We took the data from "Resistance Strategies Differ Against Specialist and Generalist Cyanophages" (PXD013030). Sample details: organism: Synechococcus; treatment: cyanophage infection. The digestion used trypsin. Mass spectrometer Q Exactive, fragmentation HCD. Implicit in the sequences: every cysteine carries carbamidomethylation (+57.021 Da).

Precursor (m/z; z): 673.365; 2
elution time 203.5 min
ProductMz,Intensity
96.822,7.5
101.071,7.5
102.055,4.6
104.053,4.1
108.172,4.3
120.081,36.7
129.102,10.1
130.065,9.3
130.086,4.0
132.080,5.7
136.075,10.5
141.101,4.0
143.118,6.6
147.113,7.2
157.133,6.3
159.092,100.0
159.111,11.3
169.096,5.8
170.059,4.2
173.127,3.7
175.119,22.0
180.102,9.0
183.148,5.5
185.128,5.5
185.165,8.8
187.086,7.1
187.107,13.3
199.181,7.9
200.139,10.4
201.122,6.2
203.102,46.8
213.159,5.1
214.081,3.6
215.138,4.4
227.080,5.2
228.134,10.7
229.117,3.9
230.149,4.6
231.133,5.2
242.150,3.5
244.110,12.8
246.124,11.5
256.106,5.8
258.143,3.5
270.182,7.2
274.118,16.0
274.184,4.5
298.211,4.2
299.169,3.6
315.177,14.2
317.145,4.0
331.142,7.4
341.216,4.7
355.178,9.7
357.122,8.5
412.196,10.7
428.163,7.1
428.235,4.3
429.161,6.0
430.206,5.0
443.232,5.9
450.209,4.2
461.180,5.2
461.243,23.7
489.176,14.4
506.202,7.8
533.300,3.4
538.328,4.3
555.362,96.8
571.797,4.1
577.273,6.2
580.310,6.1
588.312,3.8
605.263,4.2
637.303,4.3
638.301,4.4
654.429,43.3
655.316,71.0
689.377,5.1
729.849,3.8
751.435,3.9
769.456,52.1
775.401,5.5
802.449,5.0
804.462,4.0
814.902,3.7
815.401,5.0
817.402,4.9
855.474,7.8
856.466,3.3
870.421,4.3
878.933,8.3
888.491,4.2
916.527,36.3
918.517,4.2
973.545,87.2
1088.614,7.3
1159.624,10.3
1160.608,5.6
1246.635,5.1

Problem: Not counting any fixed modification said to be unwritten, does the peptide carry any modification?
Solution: No reportable modification.

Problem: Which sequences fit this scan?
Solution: VSWGFDVPALVR
How sure: 99%
Other contenders: nothing close

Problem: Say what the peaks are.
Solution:
175.119,y1 +R
274.184,y2 +V
555.362,y5 +PAL
654.429,y6 +V
769.456,y7 +D
916.527,y8 +F
973.545,y9 +G
1159.624,y10 +W
580.310,y10²⁺
1246.635,y11 +S
187.107,b2 +VS
430.206,b4 +WG
577.273,b5 +F
538.328,y5-NH3
751.435,y7-H2O
571.797,y10-NH3²⁺
169.096,b2-H2O
355.178,b3-H2O
412.196,b4-H2O
870.421,b8-H2O
159.111,a2
157.133,int(AL-CO)
185.128,int(AL)
185.165,int(LV-CO)
213.159,int(LV)
244.110,int(WG)
246.124,int(SW-CO)
256.106,int(SW-H2O)
274.118,int(SW)
331.142,int(SWG)
506.202,int(WGFD)
120.081,immonium F
159.092,immonium W

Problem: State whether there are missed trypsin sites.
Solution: None were missed.

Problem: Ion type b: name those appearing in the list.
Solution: b2, b4 and b5.

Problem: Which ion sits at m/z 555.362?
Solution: The m/z 555.362 peak is y5, meaning the last 5 residues (PALVR), charge 1+.